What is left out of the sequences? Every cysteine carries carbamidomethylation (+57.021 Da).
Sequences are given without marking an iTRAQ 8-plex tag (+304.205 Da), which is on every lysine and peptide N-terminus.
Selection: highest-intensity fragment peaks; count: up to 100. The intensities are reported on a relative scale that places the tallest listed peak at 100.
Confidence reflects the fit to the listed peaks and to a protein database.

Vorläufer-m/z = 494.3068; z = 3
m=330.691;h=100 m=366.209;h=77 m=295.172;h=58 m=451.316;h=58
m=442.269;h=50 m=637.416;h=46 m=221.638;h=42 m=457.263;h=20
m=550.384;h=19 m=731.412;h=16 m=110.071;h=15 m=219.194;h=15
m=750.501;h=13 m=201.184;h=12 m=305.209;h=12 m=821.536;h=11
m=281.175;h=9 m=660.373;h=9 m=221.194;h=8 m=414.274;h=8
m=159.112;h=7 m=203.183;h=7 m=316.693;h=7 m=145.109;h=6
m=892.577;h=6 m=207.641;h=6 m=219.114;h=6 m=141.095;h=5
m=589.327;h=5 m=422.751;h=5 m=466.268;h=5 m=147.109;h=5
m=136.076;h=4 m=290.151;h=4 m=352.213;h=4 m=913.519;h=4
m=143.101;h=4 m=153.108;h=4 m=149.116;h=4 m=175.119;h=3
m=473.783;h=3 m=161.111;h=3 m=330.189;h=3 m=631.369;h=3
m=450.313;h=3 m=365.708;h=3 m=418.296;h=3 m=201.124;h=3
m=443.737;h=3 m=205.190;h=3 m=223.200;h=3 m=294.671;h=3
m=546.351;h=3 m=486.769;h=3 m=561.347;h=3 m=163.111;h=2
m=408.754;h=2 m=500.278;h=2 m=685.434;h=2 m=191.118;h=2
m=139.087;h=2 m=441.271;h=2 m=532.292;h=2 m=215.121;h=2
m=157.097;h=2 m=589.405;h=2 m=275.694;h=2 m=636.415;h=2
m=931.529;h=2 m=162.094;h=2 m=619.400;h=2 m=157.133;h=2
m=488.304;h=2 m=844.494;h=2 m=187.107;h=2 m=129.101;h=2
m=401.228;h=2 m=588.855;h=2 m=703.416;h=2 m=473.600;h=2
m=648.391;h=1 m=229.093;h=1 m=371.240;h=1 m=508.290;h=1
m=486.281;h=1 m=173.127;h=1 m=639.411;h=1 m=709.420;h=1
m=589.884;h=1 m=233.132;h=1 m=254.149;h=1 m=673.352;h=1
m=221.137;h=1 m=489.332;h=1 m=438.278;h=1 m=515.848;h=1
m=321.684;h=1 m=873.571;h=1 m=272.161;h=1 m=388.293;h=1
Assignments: 451.32 (y1), 550.38 (y2), 275.69 (y2++), 637.42 (y3), 750.50 (y4), 821.54 (y5), 892.58 (y6), 442.27 (b1), 221.64 (b1++), 295.17 (b2++), 660.37 (b3), 330.69 (b3++), 731.41 (b4), 366.21 (b4++), 844.49 (b5), 422.75 (b5++), 931.53 (b6), 466.27 (b6++), 619.40 (y3-H2O), 438.28 (y6-NH3++), 321.68 (b3-H2O++), 913.52 (b6-H2O), 457.26 (b6-H2O++), 414.27 (a1), 561.35 (a2), 703.42 (a4), 488.30 (prec-H2O+++), 159.11 (internal-SV-CO), 173.13 (internal-LS-CO), 187.11 (internal-SV), 191.12 (internal-FA-CO), 201.12 (internal-LS), 219.11 (internal-FA), 254.15 (internal-ALS-H2O), 272.16 (internal-ALS), 290.15 (internal-FAA), 110.07 (immonium H), 305.21 (whole tag)
Leading candidate: HFAALSVK [confident, 99%]
Molecular formula: C55[13C]14H113N17[15N]2O16
Calculated monoisotopic mass: 1479.9023 Da
Error: -2.5 ppm
From protein: Uncharacterized protein (PTTT1_LOCUS9368, A0A8J9X410)
Taxon: Phaeodactylum tricornutum
Order taken from the database: none

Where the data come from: The sample material stems from Phaeodactylum tricornutum. Recorded for this sample: material: cells. Peptides were generated by digestion with trypsin. Acquisition instrument: LTQ Orbitrap Velos.